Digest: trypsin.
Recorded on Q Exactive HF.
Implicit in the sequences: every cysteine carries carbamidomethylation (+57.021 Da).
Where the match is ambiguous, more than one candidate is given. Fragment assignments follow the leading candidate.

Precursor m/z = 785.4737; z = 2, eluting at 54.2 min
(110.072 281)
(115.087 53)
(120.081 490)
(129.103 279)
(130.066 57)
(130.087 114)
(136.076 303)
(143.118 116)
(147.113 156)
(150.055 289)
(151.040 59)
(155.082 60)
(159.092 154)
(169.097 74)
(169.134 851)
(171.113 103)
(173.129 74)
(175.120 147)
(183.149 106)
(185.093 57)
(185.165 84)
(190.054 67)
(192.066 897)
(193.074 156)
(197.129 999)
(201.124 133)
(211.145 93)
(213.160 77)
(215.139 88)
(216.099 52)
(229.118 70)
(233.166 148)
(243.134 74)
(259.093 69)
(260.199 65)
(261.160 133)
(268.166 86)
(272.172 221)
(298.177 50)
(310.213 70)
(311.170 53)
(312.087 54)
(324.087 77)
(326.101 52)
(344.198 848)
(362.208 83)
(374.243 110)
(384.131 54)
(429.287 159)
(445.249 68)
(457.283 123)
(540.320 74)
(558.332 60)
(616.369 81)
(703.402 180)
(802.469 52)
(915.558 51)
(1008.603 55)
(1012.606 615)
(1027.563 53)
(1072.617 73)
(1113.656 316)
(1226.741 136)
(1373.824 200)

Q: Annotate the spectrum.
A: y1 (147.113) | y2 (260.199) | y3 (374.243) | y5 (616.369) | y6 (703.402) | y7 (802.469) | y8 (915.558) | y9 (1012.606) | y10 (1113.656) | y11 (1226.741) | y12 (1373.824) | b2 (197.129) | b3 (344.198) | b4 (457.283) | b5 (558.332) | y1-H2O (129.103) | y1-NH3 (130.087) | b5-H2O (540.320) | a2 (169.134) | a4 (429.287) | internal-SL-CO (173.129) | internal-PL-CO (183.149) | internal-LV-CO (185.165) | internal-SL (201.124) | internal-PL (211.145) | internal-LV (213.160) | internal-LT (215.139) | internal-FL-CO (233.166) | internal-LE (243.134) | internal-FL (261.160) | internal-PLV (310.213) | internal-FLT (362.208) | imm. F (120.081)

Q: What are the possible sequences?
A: PVFLTPLVSLENLK 99%

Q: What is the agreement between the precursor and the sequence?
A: The error is +9.6 ppm relative to the theoretical m/z of 785.4662.

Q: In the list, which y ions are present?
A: y1, y2, y3, y5, y6, y7, y8, y9, y10, y11 and y12.

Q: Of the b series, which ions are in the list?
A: b2, b3, b4 and b5.